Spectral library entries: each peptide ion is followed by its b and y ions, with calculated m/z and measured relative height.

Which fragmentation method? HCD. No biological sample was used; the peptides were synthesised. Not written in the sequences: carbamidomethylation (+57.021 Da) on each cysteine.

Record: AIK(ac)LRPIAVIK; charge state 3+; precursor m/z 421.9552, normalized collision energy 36
147.113;849 "y1"|185.128;160 "b2"|260.197;440 "y2"|355.234;70 "b3"|359.265;40 "y3"|361.240;220 "b6(2+)"|417.782;100 "b7(2+)"|430.302;30 "y4"|455.316;150 "y8(2+)"|540.369;240 "y9(2+)"|
624.419;70 "b5"|640.439;40 "y6"|721.472;999 "b6"|834.556;250 "b7"|909.624;20 "y8"

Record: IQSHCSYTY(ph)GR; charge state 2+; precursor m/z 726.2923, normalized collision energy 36
175.119;190 "y1"|232.140;100 "y2"|242.150;260 "b2"|329.182;80 "b3"|466.241;90 "b4"|475.170;170 "y3"|493.676;20 "y7(2+)"|562.205;549 "y8(2+)"|576.218;270 "y4"|605.721;290 "y9(2+)"|
626.271;50 "b5"|669.750;40 "y10(2+)"|713.304;20 "b6"|739.281;380 "y5"|826.313;999 "y6"|986.344;879 "y7"|1123.403;220 "y8"|1210.435;509 "y9"

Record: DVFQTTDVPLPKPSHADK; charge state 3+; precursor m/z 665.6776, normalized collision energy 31
147.113;90 "y1"|215.103;589 "b2"|262.140;120 "y2"|333.177;90 "y3"|362.171;120 "b3"|440.238;170 "y8(2+)"|470.236;20 "y4"|490.230;30 "b4"|496.780;20 "y9(2+)"|545.306;579 "y10(2+)"|
557.268;20 "y5"|594.840;320 "y11(2+)"|652.354;120 "y12(2+)"|654.321;559 "y6"|702.878;290 "y13(2+)"|753.402;739 "y14(2+)"|782.416;60 "y7"|817.431;330 "y15(2+)"|879.468;779 "y8"|890.965;220 "y16(2+)"|
992.552;80 "y9"|1089.605;999 "y10"|1188.674;60 "y11"|1303.700;30 "y12"

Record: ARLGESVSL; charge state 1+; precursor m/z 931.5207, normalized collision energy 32
219.134;222 "y2"|228.146;444 "b2"|341.230;111 "b3"|398.251;111 "b4"|527.294;999 "b5"|614.326;278 "b6"|704.383;222 "y7"|713.394;222 "b7"|800.426;500 "b8"|860.484;111 "y8"

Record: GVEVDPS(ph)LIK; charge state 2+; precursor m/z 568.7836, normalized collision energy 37
147.113;579 "y1"|157.097;999 "b2"|260.197;200 "y2"|286.140;340 "b3"|319.170;190 "y5(2+)"|373.281;200 "y3"|540.279;60 "y4"|637.332;230 "y5"|752.359;80 "y6"|851.427;50 "y7"|
980.470;40 "y8"

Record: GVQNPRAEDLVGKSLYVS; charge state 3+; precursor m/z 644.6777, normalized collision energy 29
106.050;999 "y1"|157.097;619 "b2"|205.118;639 "y2"|285.156;500 "b3"|399.199;260 "b4"|426.720;20 "b8(2+)"|484.233;120 "b9(2+)"|496.251;40 "b5"|540.775;320 "b10(2+)"|568.298;80 "y5"|
590.309;80 "b11(2+)"|652.353;80 "b6"|682.868;100 "b13(2+)"|718.891;40 "y13(2+)"|723.390;80 "b7"|726.384;320 "b14(2+)"|753.414;839 "y7"|767.417;819 "y14(2+)"|782.926;519 "b15(2+)"|824.439;839 "y15(2+)"|
852.483;380 "y8"|864.457;859 "b16(2+)"|888.468;739 "y16(2+)"|913.992;220 "b17(2+)"|967.459;739 "b9"|1080.543;859 "b10"|1179.612;799 "b11"|1236.633;240 "b12"

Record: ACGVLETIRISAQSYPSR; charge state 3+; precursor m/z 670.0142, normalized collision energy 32
175.119;30 "y1"|232.075;180 "b2"|289.096;150 "b3"|359.204;40 "y3"|388.165;60 "b4"|582.810;40 "y10(2+)"|609.299;30 "y5"|639.352;40 "y11(2+)"|689.875;160 "y12(2+)"|737.358;20 "y6"|
754.397;360 "y13(2+)"|808.395;30 "y7"|810.939;789 "y14(2+)"|860.473;150 "y15(2+)"|888.984;999 "y16(2+)"|895.427;30 "y8"|968.999;30 "y17(2+)"|1008.511;20 "y9"

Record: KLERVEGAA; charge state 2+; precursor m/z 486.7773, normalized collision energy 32
161.092;70 "y2"|218.114;20 "y3"|242.186;20 "b2"|371.229;20 "b3"|378.224;50 "b6(2+)"|406.735;70 "b7(2+)"|442.253;170 "b8(2+)"|527.330;30 "b4"|602.326;80 "y6"|626.398;30 "b5"|
731.368;559 "y7"|812.462;130 "b7"|844.452;999 "y8"|883.500;90 "b8"

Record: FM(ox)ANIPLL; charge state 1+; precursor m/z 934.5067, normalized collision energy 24
295.111;90 "b2"|342.239;200 "y3"|366.148;50 "b3"|455.323;50 "y4"|480.191;300 "b4"|593.275;999 "b5"|640.403;10 "y6"|690.328;30 "b6"|803.412;70 "b7"

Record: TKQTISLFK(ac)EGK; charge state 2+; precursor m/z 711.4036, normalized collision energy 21
147.113;60 "y1"|204.134;160 "y2"|230.150;749 "b2"|333.177;110 "y3"|358.208;340 "b3"|459.256;120 "b4"|503.282;130 "y4"|572.340;490 "b5"|596.832;180 "y10(2+)"|650.351;270 "y5"|
659.372;110 "b6"|660.880;190 "y11(2+)"|763.435;150 "y6"|772.456;140 "b7"|850.467;909 "y7"|919.525;90 "b8"|963.551;250 "y8"|1064.599;589 "y9"|1089.630;100 "b9"|1192.657;999 "y10"|
1218.673;160 "b10"|1275.694;20 "b11"

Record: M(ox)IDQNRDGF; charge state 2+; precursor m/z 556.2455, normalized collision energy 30
166.086;130 "y1"|223.108;50 "y2"|261.127;230 "b2"|338.135;50 "y3"|376.154;130 "b3"|445.195;50 "b7(2+)"|473.706;30 "b8(2+)"|494.236;80 "y4"|504.212;20 "b4"|608.279;170 "y5"|
736.337;250 "y6"|774.356;50 "b6"|851.364;999 "y7"|889.383;20 "b7"|946.405;50 "b8"|964.448;110 "y8"

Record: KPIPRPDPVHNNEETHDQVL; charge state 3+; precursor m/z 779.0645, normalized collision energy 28
132.102;83 "y1"|231.170;166 "y2"|339.239;166 "b3"|402.740;500 "b7(2+)"|500.801;166 "b9(2+)"|569.330;416 "b10(2+)"|611.315;166 "y5"|626.352;166 "b11(2+)"|668.300;166 "y11(2+)"|712.362;83 "y6"|
766.360;416 "y13(2+)"|804.473;999 "b7"|812.416;250 "b14(2+)"|862.939;166 "b15(2+)"|931.469;166 "b16(2+)"|988.982;500 "b17(2+)"|998.977;250 "y17(2+)"|1000.594;250 "b9"|1053.012;166 "b18(2+)"|1104.046;166 "y19(2+)"

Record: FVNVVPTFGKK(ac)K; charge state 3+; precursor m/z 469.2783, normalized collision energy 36
147.113;20 "y1"|247.144;150 "b2"|317.218;230 "y2"|325.205;40 "y5(2+)"|361.187;120 "b3"|375.729;20 "y6(2+)"|424.255;400 "y7(2+)"|445.313;60 "y3"|460.255;40 "b4"|473.790;60 "y8(2+)"|
502.335;240 "y4"|649.403;310 "y5"|750.451;220 "y6"|847.504;999 "y7"|946.572;160 "y8"

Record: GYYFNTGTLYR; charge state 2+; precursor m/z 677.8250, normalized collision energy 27
175.119;70 "y1"|221.092;240 "b2"|338.182;90 "y2"|384.155;400 "b3"|451.266;60 "y3"|531.224;30 "b4"|552.314;90 "y4"|567.783;90 "y9(2+)"|609.336;440 "y5"|649.314;20 "y10(2+)"|
710.383;440 "y6"|824.426;979 "y7"|971.495;999 "y8"|1134.558;410 "y9"